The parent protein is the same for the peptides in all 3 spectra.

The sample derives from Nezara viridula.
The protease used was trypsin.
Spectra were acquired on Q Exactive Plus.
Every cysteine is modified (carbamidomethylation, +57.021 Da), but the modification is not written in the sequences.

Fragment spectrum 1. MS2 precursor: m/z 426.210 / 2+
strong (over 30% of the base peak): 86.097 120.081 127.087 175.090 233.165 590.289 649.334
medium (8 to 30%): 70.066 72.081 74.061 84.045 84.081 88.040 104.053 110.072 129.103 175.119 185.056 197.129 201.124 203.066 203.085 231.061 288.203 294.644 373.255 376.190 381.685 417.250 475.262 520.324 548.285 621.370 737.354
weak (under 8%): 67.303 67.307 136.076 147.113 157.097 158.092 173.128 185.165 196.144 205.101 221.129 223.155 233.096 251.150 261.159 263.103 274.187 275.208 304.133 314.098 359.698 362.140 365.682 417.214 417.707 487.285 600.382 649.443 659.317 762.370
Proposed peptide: AMTMEIR
Confidence: secure
Annotated peaks: 74.061 [T immonium], 84.045 [E-H2O immonium], 86.097 [L/I immonium], 104.053 [M immonium], 158.092 [y1-NH3], 175.090 [a2], 175.119 [y1], 203.085 [b2], 288.203 [y2], 304.133 [b3], 362.140 [int. TME], 381.685 [y6-H2O^2+], 417.250 [y3], 548.285 [y4], 649.334 [y5], 762.370 [y6-H2O]

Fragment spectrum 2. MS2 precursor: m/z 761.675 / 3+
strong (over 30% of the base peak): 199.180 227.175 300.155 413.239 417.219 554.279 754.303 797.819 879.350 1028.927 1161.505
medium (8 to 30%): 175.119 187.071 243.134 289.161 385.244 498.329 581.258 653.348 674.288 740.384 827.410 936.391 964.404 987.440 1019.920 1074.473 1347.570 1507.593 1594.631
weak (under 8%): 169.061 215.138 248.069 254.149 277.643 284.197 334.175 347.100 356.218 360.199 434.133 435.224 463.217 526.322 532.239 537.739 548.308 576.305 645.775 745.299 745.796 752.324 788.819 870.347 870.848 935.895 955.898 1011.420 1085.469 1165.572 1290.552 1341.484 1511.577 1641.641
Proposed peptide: IIEGLYSCGESSCSSVHGANR
Confidence: secure
Annotated peaks: 169.061 [int. EG-H2O], 175.119 [y1], 187.071 [int. EG], 199.180 [a2], 215.138 [int. IE-CO], 227.175 [b2], 243.134 [int. IE], 248.069 [int. SC], 277.643 [y5^2+], 289.161 [y2], 300.155 [int. IEG], 334.175 [int. GLY], 347.100 [int. CGE], 356.218 [b3], 360.199 [y3], 385.244 [a4], 413.239 [b4], 417.219 [y4], 434.133 [int. SCGE], 463.217 [int. EGLY], 498.329 [a5], 526.322 [b5], 537.739 [y10^2+], 554.279 [y5], 581.258 [y11^2+], 645.775 [y12^2+], 653.348 [y6], 674.288 [y13^2+], 740.384 [y7], 745.299 [y14-H2O^2+], 745.796 [y14-NH3^2+], 754.303 [y14^2+], 788.819 [y15-H2O^2+], 797.819 [y15^2+], 827.410 [y8], 870.347 [y16-H2O^2+], 870.848 [y16-H2O^2+ M+1], 879.350 [y16^2+], 935.895 [y17^2+], 936.391 [y17^2+ M+1], 955.898 [y18-NH3^2+], 964.404 [y18^2+], 987.440 [y9], 1019.920 [y19-H2O^2+], 1028.927 [y19^2+], 1074.473 [y10], 1085.469 [y20^2+], 1161.505 [y11], 1290.552 [y12], 1347.570 [y13], 1507.593 [y14], 1594.631 [y15]

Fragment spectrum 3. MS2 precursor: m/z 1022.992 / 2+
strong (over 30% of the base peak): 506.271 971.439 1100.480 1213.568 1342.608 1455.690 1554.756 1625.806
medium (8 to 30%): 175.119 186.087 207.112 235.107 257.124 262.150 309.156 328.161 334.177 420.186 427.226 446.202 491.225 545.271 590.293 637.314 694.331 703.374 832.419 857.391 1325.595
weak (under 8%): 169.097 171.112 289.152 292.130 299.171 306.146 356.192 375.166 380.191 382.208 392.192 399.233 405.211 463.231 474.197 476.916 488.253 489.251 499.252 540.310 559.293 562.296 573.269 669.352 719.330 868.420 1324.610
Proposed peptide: YAGQAVIELENYGMPFSR
Confidence: secure
Annotated peaks: 171.112 [int. AV], 175.119 [y1], 186.087 [int. GQ], 207.112 [a2], 235.107 [b2], 257.124 [int. AGQ], 262.150 [y2], 292.130 [b3], 299.171 [int. QAV], 328.161 [int. AGQA], 356.192 [int. GQAV], 392.192 [y3-NH3], 420.186 [b4], 463.231 [a5], 474.197 [b5-NH3], 489.251 [y4-NH3], 491.225 [b5], 506.271 [y4], 562.296 [a6], 573.269 [b6-NH3], 590.293 [b6], 637.314 [y5], 694.331 [y6], 703.374 [b7], 832.419 [b8], 857.391 [y7], 868.420 [y15-H2O^2+], 971.439 [y8], 1100.480 [y9], 1213.568 [y10], 1324.610 [y11-H2O], 1325.595 [y11-NH3], 1342.608 [y11], 1455.690 [y12], 1554.756 [y13], 1625.806 [y14]

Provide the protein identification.
Succinate dehydrogenase [ubiquinone] flavoprotein subunit, mitochondrial (NEZAVI_LOCUS15166, A0A9P0HTJ2).

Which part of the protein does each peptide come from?
YAGQAVIELENYGMPFSR (141-158), AMTMEIR (342-348), IIEGLYSCGESSCSSVHGANR (427-447).

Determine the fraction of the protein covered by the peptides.
46 of 660 residues; coverage 7%.